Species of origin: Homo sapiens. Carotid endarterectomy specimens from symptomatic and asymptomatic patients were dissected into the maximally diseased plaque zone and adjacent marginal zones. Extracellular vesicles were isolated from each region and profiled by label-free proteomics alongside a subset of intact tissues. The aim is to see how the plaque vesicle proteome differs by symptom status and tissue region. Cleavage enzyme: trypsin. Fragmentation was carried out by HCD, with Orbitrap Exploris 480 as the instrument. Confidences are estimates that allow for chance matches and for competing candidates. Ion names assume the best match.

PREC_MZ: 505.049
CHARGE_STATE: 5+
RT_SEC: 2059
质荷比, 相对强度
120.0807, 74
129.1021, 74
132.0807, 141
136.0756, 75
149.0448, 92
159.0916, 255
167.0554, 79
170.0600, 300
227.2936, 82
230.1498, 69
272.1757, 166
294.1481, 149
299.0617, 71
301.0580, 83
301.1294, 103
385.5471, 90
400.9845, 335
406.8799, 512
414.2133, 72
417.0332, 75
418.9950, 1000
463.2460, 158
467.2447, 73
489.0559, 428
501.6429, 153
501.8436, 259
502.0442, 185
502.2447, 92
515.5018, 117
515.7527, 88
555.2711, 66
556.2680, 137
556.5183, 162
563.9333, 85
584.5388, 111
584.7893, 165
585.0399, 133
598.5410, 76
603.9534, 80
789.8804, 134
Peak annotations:
y1-H2O 129.1021
imm Y 136.0756
imm W 159.0916
y2-CH4SO 230.1498
a2 272.1757
y2 294.1481
y10^3 406.8799
IYH internal 414.2133
p-NH3^5 501.6429
p-NH3^5 M+1 501.8436
p-NH3^5 M+2 502.0442
p-NH3^5 M+3 502.2447
y14^2 789.8804
Peptide call: WIYHLTEGSTDLRTEGRPDM(ox)K
Assignment confidence: 60%